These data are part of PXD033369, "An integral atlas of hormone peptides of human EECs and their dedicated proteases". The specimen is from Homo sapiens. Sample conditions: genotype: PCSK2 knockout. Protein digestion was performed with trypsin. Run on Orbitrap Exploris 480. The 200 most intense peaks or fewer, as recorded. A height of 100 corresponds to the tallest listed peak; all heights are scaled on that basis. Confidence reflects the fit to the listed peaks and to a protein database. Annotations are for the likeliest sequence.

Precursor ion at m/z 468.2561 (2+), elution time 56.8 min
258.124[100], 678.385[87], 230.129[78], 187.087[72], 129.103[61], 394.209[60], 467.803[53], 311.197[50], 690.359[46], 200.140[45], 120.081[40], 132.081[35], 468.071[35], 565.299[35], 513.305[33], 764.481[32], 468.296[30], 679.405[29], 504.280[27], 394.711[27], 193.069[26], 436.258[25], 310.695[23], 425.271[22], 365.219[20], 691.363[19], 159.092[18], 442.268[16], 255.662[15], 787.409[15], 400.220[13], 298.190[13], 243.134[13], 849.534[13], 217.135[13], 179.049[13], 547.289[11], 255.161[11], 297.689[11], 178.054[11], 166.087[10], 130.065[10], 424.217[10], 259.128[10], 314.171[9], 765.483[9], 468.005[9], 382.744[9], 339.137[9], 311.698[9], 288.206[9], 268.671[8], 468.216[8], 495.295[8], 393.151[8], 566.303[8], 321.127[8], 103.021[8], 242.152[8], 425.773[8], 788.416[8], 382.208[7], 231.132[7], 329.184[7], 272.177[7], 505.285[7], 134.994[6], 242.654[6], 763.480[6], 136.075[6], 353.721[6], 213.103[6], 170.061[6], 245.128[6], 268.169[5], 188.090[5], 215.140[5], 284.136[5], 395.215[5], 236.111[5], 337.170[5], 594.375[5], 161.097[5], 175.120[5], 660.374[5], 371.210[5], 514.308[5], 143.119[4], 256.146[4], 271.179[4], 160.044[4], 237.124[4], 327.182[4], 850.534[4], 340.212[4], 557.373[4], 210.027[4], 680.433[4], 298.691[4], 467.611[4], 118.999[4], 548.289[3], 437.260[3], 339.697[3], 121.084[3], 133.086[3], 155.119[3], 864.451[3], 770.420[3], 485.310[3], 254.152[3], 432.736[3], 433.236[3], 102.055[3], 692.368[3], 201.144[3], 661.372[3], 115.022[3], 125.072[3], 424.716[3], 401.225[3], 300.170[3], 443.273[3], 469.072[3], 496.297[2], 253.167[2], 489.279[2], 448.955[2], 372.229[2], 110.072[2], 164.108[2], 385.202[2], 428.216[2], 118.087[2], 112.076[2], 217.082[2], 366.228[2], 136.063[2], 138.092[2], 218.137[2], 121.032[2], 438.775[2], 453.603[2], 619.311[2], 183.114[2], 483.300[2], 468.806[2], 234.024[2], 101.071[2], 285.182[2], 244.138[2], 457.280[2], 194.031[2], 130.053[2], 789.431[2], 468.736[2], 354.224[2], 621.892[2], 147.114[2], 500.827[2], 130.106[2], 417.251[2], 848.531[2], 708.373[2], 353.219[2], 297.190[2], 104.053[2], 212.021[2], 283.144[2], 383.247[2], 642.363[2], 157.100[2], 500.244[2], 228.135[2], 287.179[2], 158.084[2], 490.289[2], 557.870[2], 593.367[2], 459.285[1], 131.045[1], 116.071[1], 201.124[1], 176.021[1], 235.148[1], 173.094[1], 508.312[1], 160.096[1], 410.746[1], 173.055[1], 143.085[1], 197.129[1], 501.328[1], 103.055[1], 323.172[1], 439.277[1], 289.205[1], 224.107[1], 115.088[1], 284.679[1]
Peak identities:
166.087: y1
237.124: y2
365.219: y3
436.258: y4
565.299: y5
678.385: y6
339.697: y6²⁺
432.736: y7²⁺
258.124: b2
371.210: b3
770.420: b7
547.289: y5-H2O
660.374: y6-H2O
230.129: a2
271.179: AKA internal
314.171: LEA internal
329.184: EAK internal
400.220: EAKA internal
442.268: LEAK internal
102.055: imm(E)
120.081: imm(F)
159.092: imm(W)
121.084: imm(F) isotope
160.096: imm(W) isotope
231.132: a2 isotope
259.128: b2 isotope
401.225: EAKA internal isotope
433.236: y7²⁺ isotope
437.260: y4 isotope
443.273: LEAK internal isotope
548.289: y5-H2O isotope
566.303: y5 isotope
661.372: y6-H2O isotope
Leading candidate: AWLEAKAF (99%)
PTMs: none
Molecular formula: C46H66N10O11
Precursor error: +6.8 ppm
Explained intensity: 29%
Bond coverage: 7 of 7
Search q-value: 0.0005
Source protein: Epidermal growth factor receptor kinase substrate 8-like protein 2 (EPS8L2, Q9H6S3)
Organism: Homo sapiens
Measured neutral mass: 934.498 Da
Specificity: one end was not made by the enzyme